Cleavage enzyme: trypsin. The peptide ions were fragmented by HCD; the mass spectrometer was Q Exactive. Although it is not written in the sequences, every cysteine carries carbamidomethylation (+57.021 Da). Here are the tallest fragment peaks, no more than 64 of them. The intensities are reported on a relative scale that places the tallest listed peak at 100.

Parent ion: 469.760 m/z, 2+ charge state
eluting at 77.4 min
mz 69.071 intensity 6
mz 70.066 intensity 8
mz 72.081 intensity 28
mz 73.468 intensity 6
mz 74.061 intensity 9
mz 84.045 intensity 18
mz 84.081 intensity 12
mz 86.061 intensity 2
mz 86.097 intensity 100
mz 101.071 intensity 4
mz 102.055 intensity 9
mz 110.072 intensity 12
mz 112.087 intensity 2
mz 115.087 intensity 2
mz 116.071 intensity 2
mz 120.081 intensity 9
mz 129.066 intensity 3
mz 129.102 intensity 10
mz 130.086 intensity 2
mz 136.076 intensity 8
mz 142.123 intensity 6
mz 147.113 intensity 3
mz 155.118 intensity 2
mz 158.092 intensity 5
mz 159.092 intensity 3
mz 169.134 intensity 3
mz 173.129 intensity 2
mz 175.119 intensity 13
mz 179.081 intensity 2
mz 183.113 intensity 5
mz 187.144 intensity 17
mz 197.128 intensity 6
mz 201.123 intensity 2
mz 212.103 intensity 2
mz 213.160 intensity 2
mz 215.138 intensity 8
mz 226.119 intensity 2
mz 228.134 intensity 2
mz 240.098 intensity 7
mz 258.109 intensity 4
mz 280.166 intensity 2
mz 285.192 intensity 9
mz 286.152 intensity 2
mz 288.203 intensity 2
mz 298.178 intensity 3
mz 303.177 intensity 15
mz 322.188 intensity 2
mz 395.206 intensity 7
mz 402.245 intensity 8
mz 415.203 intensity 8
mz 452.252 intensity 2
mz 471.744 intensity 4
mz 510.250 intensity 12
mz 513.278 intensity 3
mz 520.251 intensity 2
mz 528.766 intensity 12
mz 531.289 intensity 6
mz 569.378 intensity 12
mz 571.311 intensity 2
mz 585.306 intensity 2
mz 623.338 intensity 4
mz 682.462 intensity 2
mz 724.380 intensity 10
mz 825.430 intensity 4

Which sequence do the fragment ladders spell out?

From precursor m/z 469.760 and charge 2+, the neutral mass comes to 937.505 Da.

Stepping through the y ions from the C-terminus, beginning from water plus a proton (19.018):
y1 175.119: +156.101 = R
y2 322.188: +147.069 = F
y4 510.250: +188.062 = perhaps G + M, or S + T (order unknown)
y5 623.338: +113.088 = L/I
y6 724.380: +101.042 = T
y7 825.430: +101.050 = T
Spacing between the final y ion and MH+: 113.08 = L/I

What the steps support is LTTL<gap 188.062>FR; they leave the rest open. L = Leu or Ile.

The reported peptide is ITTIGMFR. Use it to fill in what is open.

188.062 Da is GM, whose residues add up to 188.062.
Peptide mass: 937.506 Da (calculated).

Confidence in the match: 99%
Assignments: imm T at 74.061, imm L/I at 86.097, imm R-NH3 at 112.087, imm F at 120.081, y1-NH3 at 158.092, y1 at 175.119, a2 at 187.144, b2-H2O at 197.128, b2 at 215.138, b3-H2O at 298.178, y2 at 322.188, y4 at 510.250, y5 at 623.338, y6 at 724.380, y7 at 825.430